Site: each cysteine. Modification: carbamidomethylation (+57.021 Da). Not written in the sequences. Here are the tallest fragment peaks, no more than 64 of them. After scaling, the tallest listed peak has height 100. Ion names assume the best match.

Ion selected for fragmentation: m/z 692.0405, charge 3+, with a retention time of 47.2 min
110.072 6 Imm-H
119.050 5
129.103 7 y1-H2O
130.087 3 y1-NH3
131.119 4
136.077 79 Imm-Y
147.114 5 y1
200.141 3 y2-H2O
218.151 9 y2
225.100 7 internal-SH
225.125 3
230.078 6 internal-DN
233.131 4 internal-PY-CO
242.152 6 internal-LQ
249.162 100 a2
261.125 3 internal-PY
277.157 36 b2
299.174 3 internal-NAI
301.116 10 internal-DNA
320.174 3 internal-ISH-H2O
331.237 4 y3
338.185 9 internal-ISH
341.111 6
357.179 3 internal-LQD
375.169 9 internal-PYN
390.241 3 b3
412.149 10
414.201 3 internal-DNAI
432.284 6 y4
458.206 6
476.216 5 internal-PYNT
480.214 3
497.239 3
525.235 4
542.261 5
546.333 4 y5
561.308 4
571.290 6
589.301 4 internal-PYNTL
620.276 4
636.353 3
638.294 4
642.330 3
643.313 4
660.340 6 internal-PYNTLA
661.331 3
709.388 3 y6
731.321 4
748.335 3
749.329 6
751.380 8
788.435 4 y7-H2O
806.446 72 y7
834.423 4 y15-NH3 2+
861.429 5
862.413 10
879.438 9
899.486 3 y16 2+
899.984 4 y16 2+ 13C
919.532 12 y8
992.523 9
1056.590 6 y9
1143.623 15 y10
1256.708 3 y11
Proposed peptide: LYLQDNAISHIPYNTLAK
Estimated probability: 99%
Modifications: none
Monoisotopic mass: 2073.0895 Da
Error: +4.9 ppm
Share of listed intensity explained: 78%
Bond coverage: 13 of 17
Protein match: Leucine-rich repeat transmembrane protein FLRT1 (FLRT1, Q9NZU1)
Location: 275-292
Neutral mass: 2073.100 Da
Order not shown by the fragments: L1-Y2, Q4-A7

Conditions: Taxonomy: Homo sapiens. Proteolysis: trypsin. Fragmentation | HCD.